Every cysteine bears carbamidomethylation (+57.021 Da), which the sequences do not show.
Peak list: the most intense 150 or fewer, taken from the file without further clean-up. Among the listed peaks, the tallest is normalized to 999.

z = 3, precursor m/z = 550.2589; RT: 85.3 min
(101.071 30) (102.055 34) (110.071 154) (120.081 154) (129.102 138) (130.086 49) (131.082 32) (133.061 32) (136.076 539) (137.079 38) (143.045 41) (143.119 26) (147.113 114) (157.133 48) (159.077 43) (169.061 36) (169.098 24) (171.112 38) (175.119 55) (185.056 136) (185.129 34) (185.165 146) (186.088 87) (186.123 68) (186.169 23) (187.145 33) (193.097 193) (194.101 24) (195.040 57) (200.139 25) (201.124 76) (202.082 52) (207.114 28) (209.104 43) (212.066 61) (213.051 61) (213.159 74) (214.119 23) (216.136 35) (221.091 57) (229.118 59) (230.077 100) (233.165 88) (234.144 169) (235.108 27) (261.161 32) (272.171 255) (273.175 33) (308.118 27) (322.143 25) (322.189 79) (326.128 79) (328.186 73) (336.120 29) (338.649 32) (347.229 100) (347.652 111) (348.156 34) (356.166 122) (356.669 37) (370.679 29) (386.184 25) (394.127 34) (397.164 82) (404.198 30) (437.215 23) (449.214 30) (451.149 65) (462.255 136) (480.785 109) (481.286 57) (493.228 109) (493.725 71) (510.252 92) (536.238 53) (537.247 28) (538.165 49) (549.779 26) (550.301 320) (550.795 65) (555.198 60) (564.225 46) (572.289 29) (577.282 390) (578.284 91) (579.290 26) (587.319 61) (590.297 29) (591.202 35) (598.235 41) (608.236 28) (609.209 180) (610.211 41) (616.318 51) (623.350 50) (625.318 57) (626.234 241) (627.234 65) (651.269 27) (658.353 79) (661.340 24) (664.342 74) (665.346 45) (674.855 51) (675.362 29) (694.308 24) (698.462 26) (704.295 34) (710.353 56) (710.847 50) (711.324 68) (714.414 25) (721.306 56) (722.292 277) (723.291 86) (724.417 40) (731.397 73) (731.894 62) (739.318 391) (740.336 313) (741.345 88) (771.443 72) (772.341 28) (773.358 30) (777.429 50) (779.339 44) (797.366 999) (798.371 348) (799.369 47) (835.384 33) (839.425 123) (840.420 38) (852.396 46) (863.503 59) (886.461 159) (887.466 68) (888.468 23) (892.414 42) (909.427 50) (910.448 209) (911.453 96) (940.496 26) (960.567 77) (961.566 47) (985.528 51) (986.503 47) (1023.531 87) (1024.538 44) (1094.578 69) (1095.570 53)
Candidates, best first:
  DNGMHALIGYDDLSK (99%)
Molecular formula: C70H109N19O25S; Monoisotopic mass: 1647.7563 Da; Mass error: -0.8 ppm; Share of listed intensity explained: 55%; Bonds covered: 12 of 14; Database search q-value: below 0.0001; Precursor neutral mass: 1647.755 Da; Order not fixed by the main ion series: D1-N2, G3-M4
Fragment annotation:
y(7)+ 797.366
imm(Y) 136.076
b(7)+ 739.318
y(5)+ 577.282
y(7)+ isotope 798.371
b(7)-NH3+ 722.292
b(6)+ 626.234
y(8)+ 910.448
GY-CO internal 193.097
b(6)-NH3+ 609.209
y(2)+ 234.144
imm(H) 110.071
y(1)-H2O+ 129.102
y(4)+ 462.255
y(1)+ 147.113
b(2)+ 230.077
y(3)+ 347.229
y(8)+ isotope 911.453
y(5)+ isotope 578.284
y(9)+ 1023.531
b(7)-NH3+ isotope 723.291
GMHA internal 397.164
GMH internal 326.128
HAL internal 322.189
LS internal 201.124
y(10)+ 1094.578
a(7)+ 711.324
b(6)+ isotope 627.234
b(2)-NH3+ 213.051
b(2)-H2O+ 212.066
b(5)+ 555.198
DL internal 229.118
GY internal 221.091
y(13)++ 710.353
b(7)-H2O+ 721.306
a(2)+ 202.082
y(11)++ 616.318
b(9)+ 909.427
y(1)-NH3+ 130.086
b(5)-NH3+ 538.165
AL-CO internal 157.133
y(7)+ 2nd isotope 799.369
b(8)+ 852.396
y(9)+ isotope 1024.538
HA internal 209.104
a(6)+ 598.235
b(6)-NH3+ isotope 610.211
imm(Y) isotope 137.079
IG internal 171.112
y(2)-H2O+ 216.136
YDD internal 394.127
AL internal 185.129
b(8)-NH3+ 835.384
y(6)++ 370.679
GYD internal 336.120
IG-CO internal 143.119
y(5)+ 2nd isotope 579.290
GY-CO internal isotope 194.101
Likely co-fragmented peptide: IVDLASIDPR [z=2] - y(1)+ 175.119, b(2)+ 213.159, y(2)+ 272.171, b(3)+ 328.186, y(6)+ 658.353, y(8)+ 886.461, y(9)+ 985.528

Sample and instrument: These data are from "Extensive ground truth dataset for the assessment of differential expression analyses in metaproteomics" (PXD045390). FASP (pure cultures, matrix 1) or S-Trap (matrices 2, 3) lysis and tryptic digestion, C18 desalting; peptides mixed at defined ratios; 1 µg on 75 cm C18 nanoLC, 140 min gradient, Orbitrap Exploris 480 DDA top15. Enzyme used for proteolysis: trypsin. Acquired on Orbitrap Exploris 480 with HCD.